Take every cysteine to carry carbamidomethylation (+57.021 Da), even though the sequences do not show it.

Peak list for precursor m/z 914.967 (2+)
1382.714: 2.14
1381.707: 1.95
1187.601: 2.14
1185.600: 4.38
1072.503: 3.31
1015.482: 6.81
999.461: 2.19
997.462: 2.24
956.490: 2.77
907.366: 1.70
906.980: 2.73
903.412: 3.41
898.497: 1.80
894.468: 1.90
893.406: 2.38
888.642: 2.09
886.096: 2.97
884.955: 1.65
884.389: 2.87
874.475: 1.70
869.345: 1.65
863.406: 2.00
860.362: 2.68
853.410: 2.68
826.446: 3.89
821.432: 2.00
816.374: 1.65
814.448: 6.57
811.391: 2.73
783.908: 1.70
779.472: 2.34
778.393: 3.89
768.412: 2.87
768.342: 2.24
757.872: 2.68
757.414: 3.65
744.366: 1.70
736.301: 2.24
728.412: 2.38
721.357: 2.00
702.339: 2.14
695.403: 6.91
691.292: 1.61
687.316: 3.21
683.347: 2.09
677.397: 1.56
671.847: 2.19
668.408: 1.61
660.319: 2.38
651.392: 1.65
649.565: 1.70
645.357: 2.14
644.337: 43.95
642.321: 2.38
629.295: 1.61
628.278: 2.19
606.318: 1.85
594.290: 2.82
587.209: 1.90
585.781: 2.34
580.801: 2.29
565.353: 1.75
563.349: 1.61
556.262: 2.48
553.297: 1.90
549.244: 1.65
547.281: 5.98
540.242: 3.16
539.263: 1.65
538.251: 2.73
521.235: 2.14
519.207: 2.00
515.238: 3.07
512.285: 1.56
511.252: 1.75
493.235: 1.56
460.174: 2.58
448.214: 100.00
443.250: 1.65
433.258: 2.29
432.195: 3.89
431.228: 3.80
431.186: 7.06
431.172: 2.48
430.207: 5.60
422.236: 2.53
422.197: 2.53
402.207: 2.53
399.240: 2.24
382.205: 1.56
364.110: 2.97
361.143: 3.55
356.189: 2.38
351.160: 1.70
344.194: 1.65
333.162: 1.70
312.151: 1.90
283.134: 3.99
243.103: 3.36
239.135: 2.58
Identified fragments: 351.160 (y3); 448.214 (y4); 547.281 (y5); 644.337 (y6); 757.414 (y7); 814.448 (y8); 243.103 (b3); 356.189 (b4); 556.262 (b6); 687.316 (b7); 1015.482 (b10); 1072.503 (b11); 1185.600 (b12); 1381.707 (b14); 430.207 (y4-H2O); 431.186 (y4-NH3); 538.251 (b6-H2O); 884.389 (b9-H2O); 997.462 (b10-H2O); 382.205 (internal-VPQG); 422.236 (internal-PVPQ); 1382.714 (b14 isotope)
Peptide matches: {"GANLAEMTNLGLPVPQGF": "very high"}
PTMs: none | Share of listed intensity explained: 54% | Observed mass: 1827.919 Da

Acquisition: The digest was prepared with trypsin.